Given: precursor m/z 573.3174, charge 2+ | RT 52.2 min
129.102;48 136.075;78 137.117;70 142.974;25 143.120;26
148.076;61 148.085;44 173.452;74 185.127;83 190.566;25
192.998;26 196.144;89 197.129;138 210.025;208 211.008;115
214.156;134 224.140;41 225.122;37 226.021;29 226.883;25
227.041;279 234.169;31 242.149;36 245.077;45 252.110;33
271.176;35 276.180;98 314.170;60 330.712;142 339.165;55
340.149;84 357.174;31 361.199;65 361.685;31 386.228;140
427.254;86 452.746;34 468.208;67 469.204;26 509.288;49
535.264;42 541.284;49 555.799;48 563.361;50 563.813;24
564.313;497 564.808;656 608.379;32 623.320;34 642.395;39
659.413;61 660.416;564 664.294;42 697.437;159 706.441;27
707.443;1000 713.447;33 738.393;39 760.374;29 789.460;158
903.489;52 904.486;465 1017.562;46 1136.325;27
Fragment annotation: y1+ +R(+10) (185.127) | y2+ +E (314.170) | y3+ +L (427.254) | y4+ +K(+8) (563.361) | y5+ +P (660.416) | y5++ (330.712) | y6+ +E (789.460) | y7+ +D (904.486) | y7++ (452.746) | y8+ +L (1017.562) | y8++ (509.288) | b2+ +QL (242.149) | b3+ +D (357.174) | y6-H2O++ (386.228) | b2-H2O+ (224.140) | b2-NH3+ (225.122) | b3-H2O+ (339.165) | b3-NH3+ (340.149) | b4-H2O+ (468.208) | a2+ (214.156) | p-H2O++ (564.313) | p-NH3++ (564.808) | internal PK(+8) (234.169) | internal DE (245.077)
What it could be:
1) QLDEPK(+8)LER(+10) | 99%
Molecular formula: C36[13C]12H82N8[15N]6O17 | Protein match: Eukaryotic translation initiation factor 4B (EIF4B, P23588) | Protein positions: 390-398

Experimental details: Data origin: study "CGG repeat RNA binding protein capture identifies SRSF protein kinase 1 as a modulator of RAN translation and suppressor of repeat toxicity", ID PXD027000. Sample: Homo sapiens. Protein cleavage by trypsin. Note that the data were acquired on Orbitrap Fusion with HCD fragmentation.